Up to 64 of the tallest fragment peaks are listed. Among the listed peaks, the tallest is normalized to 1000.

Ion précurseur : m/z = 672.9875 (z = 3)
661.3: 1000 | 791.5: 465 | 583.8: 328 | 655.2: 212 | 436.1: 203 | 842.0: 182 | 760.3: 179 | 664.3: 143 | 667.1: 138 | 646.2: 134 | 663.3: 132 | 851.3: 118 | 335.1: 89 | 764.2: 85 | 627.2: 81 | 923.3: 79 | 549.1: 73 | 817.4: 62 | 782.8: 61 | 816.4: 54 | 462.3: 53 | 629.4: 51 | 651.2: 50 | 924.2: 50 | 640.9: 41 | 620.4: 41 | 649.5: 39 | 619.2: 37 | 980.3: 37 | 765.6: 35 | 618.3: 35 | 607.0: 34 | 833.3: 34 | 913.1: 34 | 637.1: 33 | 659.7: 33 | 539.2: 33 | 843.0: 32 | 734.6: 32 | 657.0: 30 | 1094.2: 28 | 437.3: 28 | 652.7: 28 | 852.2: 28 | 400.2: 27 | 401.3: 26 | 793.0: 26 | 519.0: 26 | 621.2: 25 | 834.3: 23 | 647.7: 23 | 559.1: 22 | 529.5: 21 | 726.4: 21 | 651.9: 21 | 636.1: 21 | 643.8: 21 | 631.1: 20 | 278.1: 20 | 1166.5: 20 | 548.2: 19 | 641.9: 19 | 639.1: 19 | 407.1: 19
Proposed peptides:
- [+229.1629]-SQTDVYNESTNLTC[+57.0215]R	99%
Formula: C79[13C]4H134N23[15N]O32S
Calculated monoisotopic mass: 2015.9421 Da
Intensity explained: 64%
Cleavages seen: 8 of 14
Organism: Mus musculus
Observed mass: 2015.941 Da
Residues whose order the peaks leave open: S1-D4, Y6-E8, C14-R15
Fragment ions: 335.1 -> y2 | 436.1 -> y3 | 549.1 -> y4 | 583.8 -> b8^2 | 627.2 -> b9^2 | 629.4 -> y10^2 | 646.2 -> y5-NH3 | 661.3 -> b4 | 663.3 -> y5 | 667.1 -> parent-H2O^3 | 760.3 -> b5 | 764.2 -> y6 | 791.5 -> b12^2 | 842.0 -> b13^2 or y14-H2O^2 | 851.3 -> y7 | 852.2 -> y7+i | 1166.5 -> b8

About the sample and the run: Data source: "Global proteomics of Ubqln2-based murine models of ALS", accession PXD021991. Organisms in this study: Homo sapiens and Mus musculus. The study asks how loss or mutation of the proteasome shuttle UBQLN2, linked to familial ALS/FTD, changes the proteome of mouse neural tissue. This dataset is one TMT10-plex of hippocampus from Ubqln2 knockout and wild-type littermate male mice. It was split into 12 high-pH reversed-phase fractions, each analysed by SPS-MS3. The sample: material: hippocampus; tmt channels: Ubqln2 knockout and wild type littermates mixed; method: TMT10-plex SPS-MS3, Orbitrap Fusion; fraction: 7. The digesting enzyme was trypsin. Fragmentation: CID. Fragment tolerance: 0.5 m/z.